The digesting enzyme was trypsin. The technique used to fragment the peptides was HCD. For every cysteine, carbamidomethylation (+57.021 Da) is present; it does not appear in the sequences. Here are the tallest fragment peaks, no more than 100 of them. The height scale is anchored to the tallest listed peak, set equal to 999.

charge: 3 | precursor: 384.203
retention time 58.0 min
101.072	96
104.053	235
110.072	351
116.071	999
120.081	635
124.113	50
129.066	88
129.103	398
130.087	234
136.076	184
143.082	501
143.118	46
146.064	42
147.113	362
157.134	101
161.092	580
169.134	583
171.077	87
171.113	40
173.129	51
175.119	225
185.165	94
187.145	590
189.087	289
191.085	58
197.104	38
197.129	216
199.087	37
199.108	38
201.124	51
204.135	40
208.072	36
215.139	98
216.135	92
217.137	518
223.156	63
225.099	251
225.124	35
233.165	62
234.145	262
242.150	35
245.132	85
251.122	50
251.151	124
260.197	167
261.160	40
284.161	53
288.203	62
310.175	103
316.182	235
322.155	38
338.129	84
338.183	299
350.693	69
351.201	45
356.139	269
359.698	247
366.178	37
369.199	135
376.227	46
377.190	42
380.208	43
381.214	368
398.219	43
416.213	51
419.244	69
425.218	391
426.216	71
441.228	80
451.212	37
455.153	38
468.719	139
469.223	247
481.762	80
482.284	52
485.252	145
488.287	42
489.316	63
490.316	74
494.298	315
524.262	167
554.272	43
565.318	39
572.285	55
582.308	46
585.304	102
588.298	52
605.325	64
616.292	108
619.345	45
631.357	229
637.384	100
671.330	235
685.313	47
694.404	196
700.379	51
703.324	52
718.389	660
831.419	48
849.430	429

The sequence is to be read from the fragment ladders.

A precursor at m/z 384.203 with charge 3+ means a neutral mass of 1149.587 Da.

Series: y; read from: C-terminus; start: water plus a proton (19.018):
y1 147.113: +128.095 = K
y2 234.145: +87.032 = S
y3 381.214: +147.069 = F
y4 494.298: +113.084 = L/I
y5 631.357: +137.059 = H
y6 718.389: +87.032 = S
y7 849.430: +131.041 = M
The last y ion falls 301.16 short of MH+, which corresponds to residues not identified by this step

These steps get as far as (301.16 Da)MSHLFSK, leaving the gaps open. Read L as L or I.

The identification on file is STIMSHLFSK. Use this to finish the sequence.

301.16 = STI (calculated 301.164)
Peptide mass: 1149.585 Da (calculated).

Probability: 99%
What each peak is:
- 104.053: M immonium
- 110.072: H immonium
- 120.081: F immonium
- 129.103: y1-H2O+
- 130.087: y1-NH3+
- 147.113: y1+
- 161.092: a2+
- 171.077: b2-H2O+
- 189.087: b2+
- 216.135: y2-H2O+
- 234.145: y2+
- 284.161: b3-H2O+
- 316.182: y5++
- 338.129: internal MSH-H2O
- 338.183: internal SHL
- 350.693: y6-H2O++
- 356.139: internal MSH
- 359.698: y6++
- 381.214: y3+
- 398.219: internal HLF
- 416.213: y7-H2O++
- 425.218: y7++
- 469.223: internal IMSH
- 481.762: y8++
- 485.252: internal SHLF
- 494.298: y4+
- 631.357: y5+
- 700.379: y6-H2O+
- 718.389: y6+
- 831.419: y7-H2O+
- 849.430: y7+